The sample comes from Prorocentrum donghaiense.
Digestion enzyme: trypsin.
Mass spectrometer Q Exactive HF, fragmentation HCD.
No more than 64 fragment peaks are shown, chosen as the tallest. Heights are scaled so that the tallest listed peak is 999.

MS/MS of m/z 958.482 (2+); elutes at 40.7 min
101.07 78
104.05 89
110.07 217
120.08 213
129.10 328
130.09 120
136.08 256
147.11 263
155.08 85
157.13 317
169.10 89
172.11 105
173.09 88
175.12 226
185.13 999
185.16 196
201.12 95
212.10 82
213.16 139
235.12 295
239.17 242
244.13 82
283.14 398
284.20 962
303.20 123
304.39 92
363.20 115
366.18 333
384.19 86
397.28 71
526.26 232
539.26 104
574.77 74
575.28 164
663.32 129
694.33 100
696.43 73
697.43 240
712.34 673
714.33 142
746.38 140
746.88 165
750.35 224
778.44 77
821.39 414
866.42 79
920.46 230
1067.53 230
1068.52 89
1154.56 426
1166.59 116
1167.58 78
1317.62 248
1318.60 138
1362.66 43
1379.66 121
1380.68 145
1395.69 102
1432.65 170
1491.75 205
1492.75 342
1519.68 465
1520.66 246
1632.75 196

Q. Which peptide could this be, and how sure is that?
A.
  ALVISDYSFVASHYTSR (99%)

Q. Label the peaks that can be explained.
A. {"110.07": "imm(H)", "120.08": "imm(F)", "136.08": "imm(Y)", "157.13": "a2", "175.12": "y1", "185.13": "b2", "185.16": "internal LV-CO", "201.12": "internal IS", "213.16": "internal LV", "284.20": "b3", "363.20": "y3", "397.28": "b4", "526.26": "y4", "663.32": "y5", "750.35": "y6", "821.39": "y7", "866.42": "y15²⁺", "920.46": "y8", "1067.53": "y9", "1154.56": "y10", "1166.59": "b11", "1317.62": "y11", "1432.65": "y12", "1519.68": "y13", "1632.75": "y14"}

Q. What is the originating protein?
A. Carbamoyl-phosphate synthase small subunit N-terminal domain-containing protein (PCOR1329_LOCUS51981, A0ABN9UV47, Prorocentrum cordatum), residues 68 to 84.

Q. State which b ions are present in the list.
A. b2, b3, b4 and b11.

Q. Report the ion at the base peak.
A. Peak m/z 185.13 -> b2: the first 2 residues (AL), charge 1+.